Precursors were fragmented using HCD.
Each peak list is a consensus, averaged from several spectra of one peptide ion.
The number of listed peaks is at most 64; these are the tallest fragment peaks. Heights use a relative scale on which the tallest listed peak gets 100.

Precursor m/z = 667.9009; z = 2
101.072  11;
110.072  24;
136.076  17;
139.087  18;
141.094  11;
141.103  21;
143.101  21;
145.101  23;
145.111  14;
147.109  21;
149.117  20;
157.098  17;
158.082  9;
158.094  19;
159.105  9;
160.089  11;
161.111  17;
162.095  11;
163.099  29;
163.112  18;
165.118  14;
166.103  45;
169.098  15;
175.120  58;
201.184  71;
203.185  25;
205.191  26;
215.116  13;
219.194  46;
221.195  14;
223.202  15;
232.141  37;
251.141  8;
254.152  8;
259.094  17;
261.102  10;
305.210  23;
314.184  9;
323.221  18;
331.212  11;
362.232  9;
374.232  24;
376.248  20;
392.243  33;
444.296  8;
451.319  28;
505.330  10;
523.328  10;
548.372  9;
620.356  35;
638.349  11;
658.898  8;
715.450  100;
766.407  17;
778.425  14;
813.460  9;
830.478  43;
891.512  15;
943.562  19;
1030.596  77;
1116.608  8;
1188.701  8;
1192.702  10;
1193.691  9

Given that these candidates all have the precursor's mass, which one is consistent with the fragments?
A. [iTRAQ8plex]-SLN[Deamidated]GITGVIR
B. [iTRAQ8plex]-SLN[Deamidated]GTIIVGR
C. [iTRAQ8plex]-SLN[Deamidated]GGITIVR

Candidate B. b and y ions matched: 9 for A, 12 for B and 7 for C.

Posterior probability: 99%
Fragment assignments: 158.094 y1-NH3; 175.120 y1; 215.116 y2-NH3; 232.141 y2; 305.210 intact tag; 314.184 y3-NH3; 331.212 y3; 392.243 b1; 444.296 y4; 505.330 b2; 620.356 b3; 658.898 prec-H2O^2+; 715.450 y7; 778.425 b5; 813.460 y8-NH3; 830.478 y8; 891.512 b6; 943.562 y9